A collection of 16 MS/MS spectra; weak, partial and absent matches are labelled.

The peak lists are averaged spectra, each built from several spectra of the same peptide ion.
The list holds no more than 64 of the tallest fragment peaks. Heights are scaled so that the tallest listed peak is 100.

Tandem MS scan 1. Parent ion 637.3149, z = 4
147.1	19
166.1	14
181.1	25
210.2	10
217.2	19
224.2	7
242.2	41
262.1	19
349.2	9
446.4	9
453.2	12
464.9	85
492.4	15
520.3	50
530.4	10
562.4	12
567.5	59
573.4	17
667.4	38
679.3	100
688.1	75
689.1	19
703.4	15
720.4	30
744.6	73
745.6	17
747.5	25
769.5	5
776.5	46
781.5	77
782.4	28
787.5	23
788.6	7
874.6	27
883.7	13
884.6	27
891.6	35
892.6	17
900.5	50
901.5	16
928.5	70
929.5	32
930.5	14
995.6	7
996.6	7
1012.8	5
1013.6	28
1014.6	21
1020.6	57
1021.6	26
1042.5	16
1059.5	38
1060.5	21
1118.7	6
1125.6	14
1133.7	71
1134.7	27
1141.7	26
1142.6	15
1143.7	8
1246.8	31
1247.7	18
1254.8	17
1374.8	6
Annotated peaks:
- b8^2, 464.9
- b7, 781.5
- y12^2, 688.1
- y13^2, 744.6
- y10, 1133.7
- b8, 928.5
- y10^2, 567.5
- y9, 1020.6
- b5, 520.3
- a8, 900.5
- y7, 776.5
- b9, 1059.5
- b6, 667.4
- y8, 891.6
- b8 M+1, 929.5
- y11, 1246.8
- b7 M+1, 782.4
- y15-18^2 or y8-17, 874.6
- y10 M+1, 1134.7
- y9 M+1, 1021.6
- a2, 181.1
- b9 M+1, 1060.5
- y1, 147.1
- y2-17, 217.2
- y11 M+1, 1247.7
- y8 M+1, 892.6
- b9-17, 1042.5
- a5, 492.4
- y15^2, 883.7
- b9^2, 530.4
- y8^2, 446.4
- y3, 349.2
- y12, 1374.8
Best match: AHPDVFNM(+15.99)MLQILEDGRLTDSK
Match confidence: 0.85
Could also be: AHPDVFNMM(+15.99)LQILEDGRLTDSK, 0.15
Matched intensity: 67%
Bond coverage: 13 of 21
Order taken from the database: A1-V5, G16-T19, D20-S21

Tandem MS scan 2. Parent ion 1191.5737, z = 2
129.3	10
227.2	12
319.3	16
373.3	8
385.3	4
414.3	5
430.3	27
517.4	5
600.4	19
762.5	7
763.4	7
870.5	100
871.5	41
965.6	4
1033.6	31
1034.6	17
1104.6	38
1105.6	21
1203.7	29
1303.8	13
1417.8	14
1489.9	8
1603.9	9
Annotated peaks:
- y7, 870.5
- y7 M+1, 871.5
- y9, 1104.6
- y8, 1033.6
- y10, 1203.7
- y3, 430.3
- y9 M+1, 1105.6
- b7-17, 600.4
- y8 M+1, 1034.6
- a4, 319.3
- y12, 1417.8
- y2-17, 227.2
- y1-18, 129.3
- b8-17, 763.4
- b8-18, 762.5
- b10, 965.6
Best match: FAGAVGNYNADVVAYPEVDWPK
Match confidence: 0.90
Matched intensity: 88%
Bond coverage: 6 of 21
Order taken from the database: F1-A10, D11-V12, P16-D19, W20-K22

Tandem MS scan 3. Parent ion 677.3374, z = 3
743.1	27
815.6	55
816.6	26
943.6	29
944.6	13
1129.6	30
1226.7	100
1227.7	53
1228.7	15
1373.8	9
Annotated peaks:
- y11, 1226.7
- y7, 815.6
- y11 M+1, 1227.7
- y10, 1129.6
- y8, 943.6
- y13-18^2, 743.1
- y7 M+1, 816.6
- y8 M+1, 944.6
- y12, 1373.8
Best match: DVELAEFPGEQHGFSVLR
Match confidence: 0.90
Matched intensity: 96%
Bond coverage: 5 of 17
Order taken from the database: D1-E6, G9-E10, H12-R18

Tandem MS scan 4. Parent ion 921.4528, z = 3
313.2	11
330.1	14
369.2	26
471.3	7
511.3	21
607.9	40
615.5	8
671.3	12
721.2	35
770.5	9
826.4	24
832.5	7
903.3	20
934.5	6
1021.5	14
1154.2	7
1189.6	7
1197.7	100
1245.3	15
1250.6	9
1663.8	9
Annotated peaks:
- y23^2, 1197.7
- y6, 721.2
- b4, 369.2
- y9^2, 511.3
- y24-18^2, 1245.3
- y3-18, 330.1
- y9, 1021.5
- b7, 671.3
- b8, 770.5
- y16, 1663.8
- y12, 1250.6
- y22^2, 1154.2
- y16^2, 832.5
- y8, 934.5
Best match: AALLSQSVSNKPSQTAGTSNVEEDSNK
Match confidence: 0.90
Matched intensity: 71%
Bond coverage: 9 of 26
Order taken from the database: A1-L4, Q6-S7, S9-K11, P12-T15, A16-T18, N20-V21, E22-K27

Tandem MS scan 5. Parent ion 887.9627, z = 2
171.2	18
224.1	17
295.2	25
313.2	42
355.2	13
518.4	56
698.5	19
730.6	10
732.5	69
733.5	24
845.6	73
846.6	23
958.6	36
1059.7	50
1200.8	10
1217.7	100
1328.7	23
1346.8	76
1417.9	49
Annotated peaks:
- y12, 1217.7
- y13, 1346.8
- y8, 845.6
- y7, 732.5
- y5, 518.4
- y10, 1059.7
- y14, 1417.9
- y9, 958.6
- y7 M+1, 733.5
- b15, 1328.7
- y8 M+1, 846.6
- b9-18, 698.5
- y12-17, 1200.8
Best match: AGSAAAEGTTIITLAGENK
Match confidence: 0.99
Matched intensity: 83%
Bond coverage: 9 of 18
Order taken from the database: A1-A5, G8-T9, T13-L14, G16-K19

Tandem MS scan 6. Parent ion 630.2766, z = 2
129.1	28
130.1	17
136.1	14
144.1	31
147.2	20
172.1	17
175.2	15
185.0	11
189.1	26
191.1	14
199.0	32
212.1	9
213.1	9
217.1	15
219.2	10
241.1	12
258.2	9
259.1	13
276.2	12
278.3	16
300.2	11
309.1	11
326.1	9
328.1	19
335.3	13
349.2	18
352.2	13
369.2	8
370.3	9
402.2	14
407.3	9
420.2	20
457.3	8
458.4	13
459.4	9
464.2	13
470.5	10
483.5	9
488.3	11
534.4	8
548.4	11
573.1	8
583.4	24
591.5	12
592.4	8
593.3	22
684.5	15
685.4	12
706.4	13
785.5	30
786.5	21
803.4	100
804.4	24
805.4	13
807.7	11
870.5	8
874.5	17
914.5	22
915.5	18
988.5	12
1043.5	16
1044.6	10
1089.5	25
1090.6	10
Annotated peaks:
- b2-18, 199.0
- y7, 785.5
- y1-18, 129.1
- a2, 189.1
- y5, 583.4
- y8, 914.5
- y1, 147.2
- y4, 420.2
- b3-18, 328.1
- y3, 349.2
- y2, 278.3
- y9, 1043.5
- y6, 684.5
- b2, 217.1
- Imm-Y, 136.1
- y9 M+1, 1044.6
- b4-18, 457.3
- y10^2, 573.1
Best match: DTEETTYAAMK
Match confidence: 0.99
Matched intensity: 33%
Bond coverage: 10 of 10
Order taken from the database: none

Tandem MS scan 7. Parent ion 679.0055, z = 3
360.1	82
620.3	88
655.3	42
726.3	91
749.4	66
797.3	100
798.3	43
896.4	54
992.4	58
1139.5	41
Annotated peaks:
- b8, 797.3
- b7, 726.3
- y5, 620.3
- y3, 360.1
- y6, 749.4
- y8, 992.4
- b9, 896.4
- b8 M+1, 798.3
- y11^2, 655.3
- y9, 1139.5
Best match: APDLEAEAVFDQEFINVK
Match confidence: 0.90
Matched intensity: 100%
Bond coverage: 7 of 17
Order taken from the database: A1-E7, D11-Q12, F14-I15, N16-K18

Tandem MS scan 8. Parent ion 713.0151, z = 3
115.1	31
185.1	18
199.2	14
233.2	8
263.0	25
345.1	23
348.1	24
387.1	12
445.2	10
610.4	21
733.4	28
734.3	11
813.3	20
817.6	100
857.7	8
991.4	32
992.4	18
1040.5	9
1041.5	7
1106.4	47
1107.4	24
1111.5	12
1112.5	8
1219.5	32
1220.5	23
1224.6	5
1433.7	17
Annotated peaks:
- y14^2, 817.6
- y9, 1106.4
- y10, 1219.5
- y8, 991.4
- a2, 115.1
- y6, 733.4
- y9 M+1, 1107.4
- y10 M+1, 1220.5
- y3, 345.1
- y10^2, 610.4
- y8 M+1, 992.4
- y12, 1433.7
- b4-18, 387.1
- y6 M+1, 734.3
- y15-18^2, 857.7
Best match: AADFVTVDVLDEEHNHGLR
Match confidence: 0.90
Matched intensity: 73%
Bond coverage: 7 of 18
Order taken from the database: A1-V5, T6-V7, D8-V9, H14-H16, G17-R19

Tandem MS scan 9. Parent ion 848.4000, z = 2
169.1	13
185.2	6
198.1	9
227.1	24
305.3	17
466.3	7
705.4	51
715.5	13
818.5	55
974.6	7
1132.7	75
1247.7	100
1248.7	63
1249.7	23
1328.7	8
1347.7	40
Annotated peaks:
- y11, 1247.7
- y10, 1132.7
- y11 M+1, 1248.7
- y12-18, 1328.7
- b9-18, 974.6
- b2-18, 185.2
Best match: AMM(+15.99)VDTTILGLDDER
Match confidence: 0.40
Could also be: AM(+15.99)MVDTTILGLDDER, 0.15

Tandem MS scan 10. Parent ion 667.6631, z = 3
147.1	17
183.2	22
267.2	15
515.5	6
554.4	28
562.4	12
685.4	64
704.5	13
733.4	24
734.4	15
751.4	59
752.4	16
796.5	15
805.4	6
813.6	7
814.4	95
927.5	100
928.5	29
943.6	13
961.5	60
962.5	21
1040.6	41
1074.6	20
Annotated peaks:
- y7, 927.5
- y6, 814.4
- y5, 685.4
- b9, 961.5
- b7, 751.4
- y8, 1040.6
- y7 M+1, 928.5
- y4, 554.4
- b7-18, 733.4
- b9 M+1, 962.5
- b10, 1074.6
- b7 M+1, 752.4
- b2, 267.2
- y6-18, 796.5
- b9-18, 943.6
- b5-18, 562.4
Best match: EHALENGPIILEMDTYR
Match confidence: 0.90
Matched intensity: 88%
Bond coverage: 7 of 16
Order taken from the database: E1-H2, A3-G7, P8-I9, D14-R17

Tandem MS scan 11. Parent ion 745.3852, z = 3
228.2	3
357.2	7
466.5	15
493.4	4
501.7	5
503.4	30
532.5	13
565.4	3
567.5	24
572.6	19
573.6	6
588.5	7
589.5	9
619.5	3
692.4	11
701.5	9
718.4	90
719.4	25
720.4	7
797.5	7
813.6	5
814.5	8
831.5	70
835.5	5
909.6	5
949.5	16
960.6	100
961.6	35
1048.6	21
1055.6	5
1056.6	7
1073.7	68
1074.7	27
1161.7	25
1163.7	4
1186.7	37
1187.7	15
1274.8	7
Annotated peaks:
- y9, 960.6
- y7, 718.4
- y8, 831.5
- y10, 1073.7
- y11, 1186.7
- y9 M+1, 961.6
- y5, 503.4
- y10 M+1, 1074.7
- b10, 1161.7
- y7 M+1, 719.4
- b9, 1048.6
- b8, 949.5
- y11 M+1, 1187.7
- b8-18^2, 466.5
- b6, 692.4
- y7-17, 701.5
- y8-17, 814.5
- b11, 1274.8
- y10-17, 1056.6
- y8-18, 813.6
- y10-18, 1055.6
- a5, 565.4
Best match: DHDKPVQEVLIELTNGGVDR
Match confidence: 0.90
Matched intensity: 83%
Bond coverage: 8 of 19
Order taken from the database: D1-V6, Q7-E8, T14-N15, G16-R20

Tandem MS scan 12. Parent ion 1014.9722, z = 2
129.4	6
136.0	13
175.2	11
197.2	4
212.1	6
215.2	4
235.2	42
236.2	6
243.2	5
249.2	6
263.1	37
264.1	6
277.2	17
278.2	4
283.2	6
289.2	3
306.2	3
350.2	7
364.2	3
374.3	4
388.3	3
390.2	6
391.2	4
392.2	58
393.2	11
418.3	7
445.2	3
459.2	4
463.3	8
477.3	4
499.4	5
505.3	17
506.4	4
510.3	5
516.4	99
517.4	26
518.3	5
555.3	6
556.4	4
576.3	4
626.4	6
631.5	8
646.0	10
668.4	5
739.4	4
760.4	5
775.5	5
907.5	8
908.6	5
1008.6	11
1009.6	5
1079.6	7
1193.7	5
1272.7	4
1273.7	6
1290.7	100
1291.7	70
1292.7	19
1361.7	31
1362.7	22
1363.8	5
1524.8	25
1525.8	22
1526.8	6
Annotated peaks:
- y11, 1290.7
- y4, 516.4
- y11 M+1, 1291.7
- b3, 392.2
- a2, 235.2
- b2, 263.1
- y12, 1361.7
- y4 M+1, 517.4
- y13, 1524.8
- y12 M+1, 1362.7
- y13 M+1, 1525.8
- b4, 505.3
- Imm-Y, 136.0
- b3 M+1, 393.2
- y1, 175.2
- y8, 1008.6
- y11^2, 646.0
- y5, 631.5
- y7, 907.5
- y9, 1079.6
- y11-17, 1273.7
- y6, 760.4
- y7 M+1, 908.6
- y4-17, 499.4
- y10, 1193.7
- y8 M+1, 1009.6
- b5, 668.4
- b6, 739.4
- a4, 477.3
- b4 M+1, 506.4
- b3-18, 374.3
- y11-18, 1272.7
- y2-17, 289.2
- a3, 364.2
- y2, 306.2
Best match: DFEIYAPNATFEDPLMR
Match confidence: 0.99
Matched intensity: 79%
Bond coverage: 14 of 16
Order taken from the database: D1-F2, P14-L15

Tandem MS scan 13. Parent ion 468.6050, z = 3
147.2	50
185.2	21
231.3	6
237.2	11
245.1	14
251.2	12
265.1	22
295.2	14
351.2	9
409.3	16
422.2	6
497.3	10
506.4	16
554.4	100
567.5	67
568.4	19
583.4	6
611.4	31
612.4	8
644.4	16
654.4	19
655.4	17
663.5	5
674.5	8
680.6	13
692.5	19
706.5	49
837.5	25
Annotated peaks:
- y5, 567.5
- y1, 147.2
- b7-18, 706.5
- b6, 611.4
- b8, 837.5
- y5 M+1, 568.4
- b5-18, 506.4
- y6, 680.6
- b6 M+1, 612.4
- a6, 583.4
- y6-17, 663.5
Best match: ELHSGSLIVLAHK
Match confidence: 0.90
Matched intensity: 48%
Bond coverage: 4 of 12
Order taken from the database: E1-S6, V9-H12

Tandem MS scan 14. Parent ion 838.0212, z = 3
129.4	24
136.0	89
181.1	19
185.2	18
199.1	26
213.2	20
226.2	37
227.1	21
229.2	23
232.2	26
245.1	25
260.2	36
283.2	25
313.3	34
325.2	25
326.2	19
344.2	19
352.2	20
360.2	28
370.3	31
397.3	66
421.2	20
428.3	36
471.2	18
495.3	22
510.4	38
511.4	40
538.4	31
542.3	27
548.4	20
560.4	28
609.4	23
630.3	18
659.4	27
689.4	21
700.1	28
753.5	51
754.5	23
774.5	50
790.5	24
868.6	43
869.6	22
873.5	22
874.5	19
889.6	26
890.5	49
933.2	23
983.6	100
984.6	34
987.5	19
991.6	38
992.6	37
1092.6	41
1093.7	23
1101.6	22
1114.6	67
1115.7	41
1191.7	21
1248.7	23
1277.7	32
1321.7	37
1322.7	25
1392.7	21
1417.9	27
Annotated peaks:
- y9, 983.6
- Imm-Y, 136.0
- y10, 1114.6
- y3, 397.3
- y7, 753.5
- y8, 868.6
- y10 M+1, 1115.7
- y4, 510.4
- y2, 260.2
- y9 M+1, 984.6
- y11, 1277.7
- b12^2, 700.1
- y3^2, 199.1
- b2, 245.1
- y5, 609.4
- y16^2, 933.2
- y7 M+1, 754.5
- y8 M+1, 869.6
- y12, 1392.7
- b6-18 or y11-18^2, 630.3
Best match: EN(+0.98)GSC(+57.02)VVEDEDYMDDGSVIHLK
Match confidence: 0.99
Matched intensity: 40%
Bond coverage: 12 of 21
Order taken from the database: E1-N2, G3-V6, V7-E10, G16-S17, L21-K22

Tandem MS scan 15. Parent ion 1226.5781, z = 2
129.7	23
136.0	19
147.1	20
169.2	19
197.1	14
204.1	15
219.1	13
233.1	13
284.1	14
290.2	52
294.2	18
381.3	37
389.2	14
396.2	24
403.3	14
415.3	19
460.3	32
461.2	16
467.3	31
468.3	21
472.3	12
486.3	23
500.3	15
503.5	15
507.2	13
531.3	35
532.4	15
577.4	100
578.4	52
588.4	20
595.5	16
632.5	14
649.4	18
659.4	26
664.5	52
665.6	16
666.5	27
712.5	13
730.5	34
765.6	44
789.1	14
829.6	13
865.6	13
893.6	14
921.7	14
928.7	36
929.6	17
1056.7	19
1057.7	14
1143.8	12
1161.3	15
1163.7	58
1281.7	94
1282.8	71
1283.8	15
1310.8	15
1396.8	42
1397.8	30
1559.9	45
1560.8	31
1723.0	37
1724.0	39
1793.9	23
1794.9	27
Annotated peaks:
- y5, 577.4
- y12, 1281.7
- y12 M+1, 1282.8
- y6, 664.5
- b3, 290.2
- y14, 1559.9
- y7, 765.6
- y13, 1396.8
- y15 M+1, 1724.0
- y3, 381.3
- y15, 1723.0
- y8, 928.7
- b6, 531.3
- b8, 730.5
- b5, 460.3
- y14 M+1, 1560.8
- y13 M+1, 1397.8
- y16 M+1, 1794.9
- b7, 659.4
- y16, 1793.9
- y1, 147.1
- y9 or b10, 1056.7
- y2, 294.2
- y8 M+1, 929.6
- y6 M+1, 665.6
- b6 M+1, 532.4
- b4, 403.3
- y12-18^2, 632.5
- b9, 893.6
- a9, 865.6
- b8-18, 712.5
Best match: AAM(+15.99)LGAQAYYDGPAQYTSPVSFK
Match confidence: 0.99
Matched intensity: 63%
Bond coverage: 16 of 22
Order taken from the database: A1-M3, G12-Q15, P19-V20

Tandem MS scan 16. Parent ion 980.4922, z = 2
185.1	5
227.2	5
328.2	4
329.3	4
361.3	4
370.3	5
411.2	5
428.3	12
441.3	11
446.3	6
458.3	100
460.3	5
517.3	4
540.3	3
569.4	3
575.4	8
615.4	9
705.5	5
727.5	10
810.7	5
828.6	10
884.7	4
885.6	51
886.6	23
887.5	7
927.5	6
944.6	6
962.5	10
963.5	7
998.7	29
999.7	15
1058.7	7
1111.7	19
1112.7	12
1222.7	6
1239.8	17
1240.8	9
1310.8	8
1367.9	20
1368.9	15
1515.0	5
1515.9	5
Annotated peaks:
- y4, 458.3
- y9, 885.6
- y10, 998.7
- y9 M+1, 886.6
- y14, 1367.9
- y11, 1111.7
- y12, 1239.8
- y10 M+1, 999.7
- y14 M+1, 1368.9
- y11 M+1, 1112.7
- b4-18, 428.3
- y4-17, 441.3
- b9, 962.5
- y7, 727.5
- y8, 828.6
- y12 M+1, 1240.8
- y13, 1310.8
- b5-18, 575.4
- b10-17, 1058.7
- b9 M+1, 963.5
- b4, 446.3
- y12-17, 1222.7
- b9-18, 944.6
- y8-18, 810.7
- y15 M+1, 1515.9
- y15, 1515.0
- b3-17, 328.2
- y3, 361.3
- y5-17, 540.3
Best match: DNDTFGAQLIGTVAVPADR
Match confidence: 0.99
Matched intensity: 87%
Bond coverage: 11 of 18
Order taken from the database: D1-T4, V13-V15, A17-R19

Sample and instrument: Origin (species): Zea mays. Fragmentation type: HCD. Expect fragment mass errors of up to 0.5 m/z.